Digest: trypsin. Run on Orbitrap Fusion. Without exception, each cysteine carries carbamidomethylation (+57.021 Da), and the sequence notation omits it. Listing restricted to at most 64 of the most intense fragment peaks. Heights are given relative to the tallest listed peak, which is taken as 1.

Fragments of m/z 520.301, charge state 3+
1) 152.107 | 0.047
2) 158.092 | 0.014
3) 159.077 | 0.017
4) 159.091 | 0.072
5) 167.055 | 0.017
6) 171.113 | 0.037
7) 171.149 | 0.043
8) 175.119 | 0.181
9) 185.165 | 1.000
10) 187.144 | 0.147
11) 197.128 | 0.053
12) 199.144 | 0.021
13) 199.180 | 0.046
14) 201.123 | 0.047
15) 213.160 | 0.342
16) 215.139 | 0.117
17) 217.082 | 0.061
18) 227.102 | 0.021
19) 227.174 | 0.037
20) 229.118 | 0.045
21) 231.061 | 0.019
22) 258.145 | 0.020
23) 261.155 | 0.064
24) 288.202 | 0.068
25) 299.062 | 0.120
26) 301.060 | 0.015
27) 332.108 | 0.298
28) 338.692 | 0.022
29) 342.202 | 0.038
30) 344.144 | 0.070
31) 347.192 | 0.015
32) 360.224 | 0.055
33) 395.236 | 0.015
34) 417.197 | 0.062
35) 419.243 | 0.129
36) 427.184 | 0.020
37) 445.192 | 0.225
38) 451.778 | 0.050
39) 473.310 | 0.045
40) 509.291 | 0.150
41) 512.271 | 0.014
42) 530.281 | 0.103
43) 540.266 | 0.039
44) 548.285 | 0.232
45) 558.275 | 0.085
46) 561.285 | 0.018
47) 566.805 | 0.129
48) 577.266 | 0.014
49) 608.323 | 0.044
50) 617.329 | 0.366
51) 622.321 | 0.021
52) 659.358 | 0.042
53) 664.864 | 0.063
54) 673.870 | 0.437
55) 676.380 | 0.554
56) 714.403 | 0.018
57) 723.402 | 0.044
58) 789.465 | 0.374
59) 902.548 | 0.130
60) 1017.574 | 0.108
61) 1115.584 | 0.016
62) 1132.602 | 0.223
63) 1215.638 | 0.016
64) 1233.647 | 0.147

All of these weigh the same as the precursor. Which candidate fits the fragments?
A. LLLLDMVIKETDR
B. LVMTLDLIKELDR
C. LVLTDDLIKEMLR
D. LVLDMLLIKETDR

The peptide is LVLTDDLIKEMLR (C).

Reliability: 99%
What each peak is:
y1 +R	175.119
y2 +L	288.202
y3 +M	419.243
y4 +E	548.285
y5 +K	676.380
y5^2+	338.692
y6 +I	789.465
y6^2+	395.236
y7 +L	902.548
y7^2+	451.778
y8 +D	1017.574
y8^2+	509.291
y9 +D	1132.602
y9^2+	566.805
y10 +T	1233.647
y10^2+	617.329
y11^2+ +L	673.870
y12^2+ +V	723.402
b2 +LV	213.160
y1-NH3	158.092
y5-NH3	659.358
y9-NH3	1115.584
y10-H2O	1215.638
y10-H2O^2+	608.323
y11-H2O^2+	664.864
y12-H2O^2+	714.403
a2	185.165
int. LT-CO	187.144
int. LT-H2O	197.128
int. LI-CO	199.180
int. DL-CO	201.123
int. LT	215.139
int. TD	217.082
int. LI	227.174
int. DL	229.118
int. DD	231.061
int. KE	258.145
int. TDD	332.108
int. DLI	342.202
int. DDL	344.144
int. LTDD	445.192